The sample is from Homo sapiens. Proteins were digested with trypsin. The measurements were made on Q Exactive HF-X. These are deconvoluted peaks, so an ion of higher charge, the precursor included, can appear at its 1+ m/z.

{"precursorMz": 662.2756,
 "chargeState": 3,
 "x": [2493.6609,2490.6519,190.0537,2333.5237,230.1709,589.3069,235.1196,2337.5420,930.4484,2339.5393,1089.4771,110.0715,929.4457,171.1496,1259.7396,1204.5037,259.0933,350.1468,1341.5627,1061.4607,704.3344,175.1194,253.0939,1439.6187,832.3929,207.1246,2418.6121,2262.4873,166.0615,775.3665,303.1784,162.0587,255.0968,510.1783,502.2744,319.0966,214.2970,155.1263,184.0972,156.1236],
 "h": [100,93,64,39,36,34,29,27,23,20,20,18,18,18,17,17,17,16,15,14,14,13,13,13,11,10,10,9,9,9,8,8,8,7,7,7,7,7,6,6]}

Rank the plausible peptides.
[Acetyl]-M[Oxidation]EEVPHDC[Carbamidomethyl]PGADSAQAGR
Confidence in the match: 99%

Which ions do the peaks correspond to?
175.1194 y1, 303.1784 y3, 502.2744 y5, 589.3069 y6, 704.3344 y7, 775.3665 y8, 832.3929 y9, 929.4457 y10, 1089.4771 y11, 1204.5037 y12, 1341.5627 y13, 190.0537 b1, 319.0966 b2, 255.0968 b2-CH4SO, 162.0587 a1, 350.1468 PHD internal, 510.1783 PHDC[Carbamidomethyl] internal, 110.0715 H immonium

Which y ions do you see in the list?
y1, y3, y5, y6, y7, y8, y9, y10, y11, y12 and y13.

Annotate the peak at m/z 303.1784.
m/z 303.1784 is due to y3, that is, the last 3 residues (AGR), charge 1+.

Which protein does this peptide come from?
Cytosolic Fe-S cluster assembly factor NUBP1 (NUBP1, P53384), residues 1 to 18.

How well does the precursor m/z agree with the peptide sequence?
The expected m/z is 662.2756, making the error -0.1 ppm.